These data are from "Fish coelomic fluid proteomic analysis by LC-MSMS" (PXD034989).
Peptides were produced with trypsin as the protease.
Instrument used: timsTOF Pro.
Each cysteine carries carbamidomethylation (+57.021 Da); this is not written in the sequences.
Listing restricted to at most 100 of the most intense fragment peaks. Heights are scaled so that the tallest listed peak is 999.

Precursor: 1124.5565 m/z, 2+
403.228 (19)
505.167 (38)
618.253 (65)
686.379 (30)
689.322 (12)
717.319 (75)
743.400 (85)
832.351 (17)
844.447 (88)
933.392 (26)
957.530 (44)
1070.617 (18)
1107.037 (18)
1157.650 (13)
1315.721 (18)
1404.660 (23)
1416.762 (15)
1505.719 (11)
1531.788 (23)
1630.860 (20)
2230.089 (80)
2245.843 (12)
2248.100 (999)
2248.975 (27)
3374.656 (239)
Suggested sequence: SGCEAIVDTGTSLITGPSVEVR
P(correct): 99%
Modified residues: only the fixed ones
Matched intensity: 81%
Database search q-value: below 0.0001
Protein match: Cathepsin D (ctsd, A0A8C9Y2H0)
Precursor neutral mass: 2247.098 Da
Residues whose order the peaks leave open: S1-A5, G10-T11, P17-V19, E20-R22
Peak annotations: y3 (403.228), y6 (686.379), y7 (743.400), y8 (844.447), y9 (957.530), y10 (1070.617), y11 (1157.650), y13 (1315.721), y14 (1416.762), y15 (1531.788), y16 (1630.860), b5 (505.167), b6 (618.253), b7 (717.319), b8 (832.351), b9 (933.392), b14 (1404.660), b15 (1505.719), a7 (689.322), parent (2248.100)